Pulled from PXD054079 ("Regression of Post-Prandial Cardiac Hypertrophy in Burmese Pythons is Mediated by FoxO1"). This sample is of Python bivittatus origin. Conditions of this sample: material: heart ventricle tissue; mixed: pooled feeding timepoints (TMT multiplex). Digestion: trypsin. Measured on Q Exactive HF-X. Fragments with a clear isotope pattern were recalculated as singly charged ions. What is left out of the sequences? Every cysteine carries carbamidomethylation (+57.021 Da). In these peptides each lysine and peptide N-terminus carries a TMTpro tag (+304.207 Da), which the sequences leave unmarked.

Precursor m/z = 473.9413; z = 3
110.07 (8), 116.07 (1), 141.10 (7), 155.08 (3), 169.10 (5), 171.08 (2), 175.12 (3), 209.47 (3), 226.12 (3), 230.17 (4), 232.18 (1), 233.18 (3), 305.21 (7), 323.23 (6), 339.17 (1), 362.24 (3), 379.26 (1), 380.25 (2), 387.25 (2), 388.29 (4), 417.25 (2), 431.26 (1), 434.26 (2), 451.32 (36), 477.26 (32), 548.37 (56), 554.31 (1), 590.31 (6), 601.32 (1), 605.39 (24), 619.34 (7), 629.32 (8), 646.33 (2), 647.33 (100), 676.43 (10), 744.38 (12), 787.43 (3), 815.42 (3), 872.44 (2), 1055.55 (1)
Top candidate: GDP(ox)GPAGPK - 90%
Modified residues: oxidation on P3
Formula: C50[13C]14H104N12[15N]4O19
Theoretical neutral mass: 1418.8015 Da
Species: Python bivittatus
Measured neutral mass: 1418.802 Da
Residues the ladder does not order: none
Assigned peaks: {"b4": 647.33, "y2": 548.37, "y1": 451.32, "b2": 477.26, "y3": 605.39, "b5": 744.38, "y4": 676.43, "b4-H2O": 629.32, "int(PA-CO)": 141.10, "a4": 619.34, "whole tag": 305.21, "b3": 590.31, "int(PA)": 169.10, "int(GPA)": 226.12, "b6": 815.42, "int(GP)": 155.08, "a6": 787.43, "b1": 362.24, "b7": 872.44, "int(P(ox)G)": 171.08, "y5++": 387.25, "int(P(ox)GPA)": 339.17}